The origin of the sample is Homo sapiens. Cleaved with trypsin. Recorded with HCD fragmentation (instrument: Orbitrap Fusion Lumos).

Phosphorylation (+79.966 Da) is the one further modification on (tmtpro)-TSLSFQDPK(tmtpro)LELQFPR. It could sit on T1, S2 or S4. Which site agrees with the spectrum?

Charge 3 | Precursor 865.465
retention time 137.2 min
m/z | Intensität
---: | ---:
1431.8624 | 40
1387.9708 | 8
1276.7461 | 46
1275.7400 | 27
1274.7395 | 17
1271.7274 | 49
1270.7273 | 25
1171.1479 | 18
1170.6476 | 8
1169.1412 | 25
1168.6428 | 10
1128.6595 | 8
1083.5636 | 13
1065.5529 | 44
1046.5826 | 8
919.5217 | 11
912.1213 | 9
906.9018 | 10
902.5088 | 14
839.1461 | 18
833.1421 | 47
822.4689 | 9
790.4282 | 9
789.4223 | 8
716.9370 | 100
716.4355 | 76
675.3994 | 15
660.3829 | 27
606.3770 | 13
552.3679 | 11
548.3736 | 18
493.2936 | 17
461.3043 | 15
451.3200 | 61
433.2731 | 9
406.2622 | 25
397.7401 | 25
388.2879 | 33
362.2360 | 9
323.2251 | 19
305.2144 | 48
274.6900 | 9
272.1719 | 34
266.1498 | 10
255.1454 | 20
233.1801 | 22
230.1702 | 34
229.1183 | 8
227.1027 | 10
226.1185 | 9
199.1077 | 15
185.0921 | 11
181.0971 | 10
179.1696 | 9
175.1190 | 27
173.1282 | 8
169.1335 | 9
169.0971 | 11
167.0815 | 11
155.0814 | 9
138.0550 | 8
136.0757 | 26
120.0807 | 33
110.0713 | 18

Evidence: b2 at 493.2936 and b3 at 606.3770. Fits S4. Does not fit S2. The ions b1 at 406.2622, b2 at 493.2936 and b3 at 606.3770 fit S4 and not T1. The modification lies on S4, hence (tmtpro)-TSLS(ph)FQDPK(tmtpro)LELQFPR.

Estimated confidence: 0.99
Fragment assignments:
* 175.1190 = y1
* 272.1719 = y2
* 660.3829 = y5
* 789.4223 = y6
* 902.5088 = y7
* 1431.8624 = y9
* 716.4355 = y9^2
* 406.2622 = b1
* 493.2936 = b2
* 606.3770 = b3
* 255.1454 = y2-NH3
* 675.3994 = b4-H3PO4
* 822.4689 = b5-H3PO4
* 1065.5529 = b7-H3PO4
* 120.0807 = immonium F
* 305.2144 = whole tag
* 716.9370 = y9^2 isotope